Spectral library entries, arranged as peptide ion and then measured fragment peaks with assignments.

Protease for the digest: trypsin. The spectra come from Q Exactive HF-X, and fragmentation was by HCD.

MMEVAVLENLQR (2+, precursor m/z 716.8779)
102.057; 8 "E immonium"
104.055; 19 "M immonium"
120.083; 13
129.104; 15
147.115; 7
175.121; 19 "y1"
183.115; 10
187.092; 37
199.183; 9
200.142; 17 "int NL-CO"
201.126; 14 "int EV-CO"
215.142; 20 "int LE-CO"
228.137; 9 "int NL"
229.122; 12 "int EV"
235.096; 60 "a2"
243.137; 30 "int LE"
261.094; 23 "int ME"
263.092; 54 "b2"
300.160; 10 "int EVA"
300.928; 9
303.183; 9 "y2"
360.163; 18 "int MEV"
392.136; 75 "b3"
431.201; 15 "int MEVA"
491.207; 12 "b4"
530.317; 21 "y4"
562.243; 14 "b5"
659.356; 40 "y5"
686.417; 8
772.441; 81 "y6"
790.920; 9
807.454; 12
871.511; 66 "y7"
908.467; 7
942.549; 100 "y8"
1002.519; 7
1034.530; 7
1041.617; 37 "y9"
1170.663; 33 "y10"
1191.604; 7
Match probability: 0.99

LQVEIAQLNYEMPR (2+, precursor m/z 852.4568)
101.072; 5 "Q immonium"
120.082; 8
129.104; 7
131.120; 24
136.078; 4 "Y immonium"
147.115; 5
159.094; 5
175.122; 6 "y1"
200.142; 4 "int QV-CO"
201.126; 4 "int VE-CO"
225.126; 16 "b2-NH3"
228.138; 6 "int QV"
229.095; 6
229.120; 16 "int VE"
242.153; 100 "b2"
243.159; 9
272.175; 26 "y2"
300.941; 5
313.192; 6 "int IAQ"
341.223; 22 "b3"
342.206; 12 "int VEI"
357.179; 6 "int QVE"
358.139; 8
403.218; 17 "y3"
453.241; 7 "b4-NH3"
470.267; 26 "b4"
532.263; 8 "y4"
541.307; 6
583.363; 5
654.393; 5 "b6"
695.325; 10 "y5"
809.372; 27 "y6"
922.459; 28 "y7"
941.459; 6
1050.519; 27 "y8"
1104.540; 4
1121.555; 64 "y9"
1234.641; 28 "y10"
1363.686; 25 "y11"
1462.753; 25 "y12"
Match probability: 0.99

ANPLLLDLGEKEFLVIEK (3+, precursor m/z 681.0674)
120.083; 15 "F immonium"
129.104; 20 "y1-H2O"
130.088; 7 "y1-NH3"
133.088; 7
136.077; 8
141.068; 29
147.115; 21 "y1"
158.094; 9 "a2"
169.063; 42 "b2-NH3"
173.130; 8
183.152; 62 "int PL-CO"
186.090; 61 "b2"
199.183; 9 "int LL-CO"
211.147; 54 "int PL"
227.178; 7 "int LL"
230.116; 9
240.137; 9
258.149; 15 "y2-H2O"
276.159; 26 "y2"
283.144; 8 "b3"
300.946; 12
309.185; 7
324.232; 26 "int PLL"
342.205; 10 "int LLD"
379.204; 8 "b4-NH3"
389.245; 28 "y3"
488.313; 8 "y4"
552.347; 18 "int PLLLD"
619.372; 83 "y16^3"
652.886; 37 "y11^2"
663.278; 9
710.398; 19 "y12^2"
748.467; 8 "y6"
766.942; 47 "y13^2"
823.486; 100 "y14^2"
877.513; 11 "y7"
880.029; 34 "y15^2"
928.556; 78 "y16^2"
1191.658; 12
1419.774; 8
Match probability: 0.99